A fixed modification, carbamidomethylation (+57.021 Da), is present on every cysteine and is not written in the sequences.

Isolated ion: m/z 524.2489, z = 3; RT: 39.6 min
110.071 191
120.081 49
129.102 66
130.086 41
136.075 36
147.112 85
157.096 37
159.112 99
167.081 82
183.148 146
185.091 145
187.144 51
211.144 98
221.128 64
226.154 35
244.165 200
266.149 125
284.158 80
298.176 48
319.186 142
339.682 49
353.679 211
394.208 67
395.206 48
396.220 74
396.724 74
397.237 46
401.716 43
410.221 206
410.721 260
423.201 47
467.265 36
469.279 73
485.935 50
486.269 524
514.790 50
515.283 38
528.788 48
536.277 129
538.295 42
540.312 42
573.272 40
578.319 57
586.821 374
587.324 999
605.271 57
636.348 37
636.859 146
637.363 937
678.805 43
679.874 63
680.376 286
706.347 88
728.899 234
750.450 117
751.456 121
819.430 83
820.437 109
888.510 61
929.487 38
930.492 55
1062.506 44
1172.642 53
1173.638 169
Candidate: ITFM(+15.99)CNDHYILK 90%
Mods: oxidation on M4
Elemental formula: C70H107N17O20S2
Calculated monoisotopic mass: 1569.7320 Da
Precursor error: -4.5 ppm
Matched intensity: 9%
From protein: C4b-binding protein beta chain (C4BPB, P20851)
Residues: 103-114
Organism: Homo sapiens
Precursor neutral mass: 1569.725 Da
Fragment matches:
imm(H)	110.071
imm(F)	120.081
y1-H2O	129.102
y1-NH3	130.086
imm(Y)	136.075
y1	147.112
y3^2	187.144
y9-CH4SO^2	573.272
y9^2	605.271
y10^2	678.805
y8	1062.506

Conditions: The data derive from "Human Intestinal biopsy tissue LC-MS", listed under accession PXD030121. Sample species: Homo sapiens. Recorded for this sample: material: colon biopsy tissue; clinical group: severe ulcerative colitis; treatment: none (no infliximab history). Proteolytic enzyme: trypsin. Mass spectrometer Orbitrap Exploris 480, fragmentation HCD.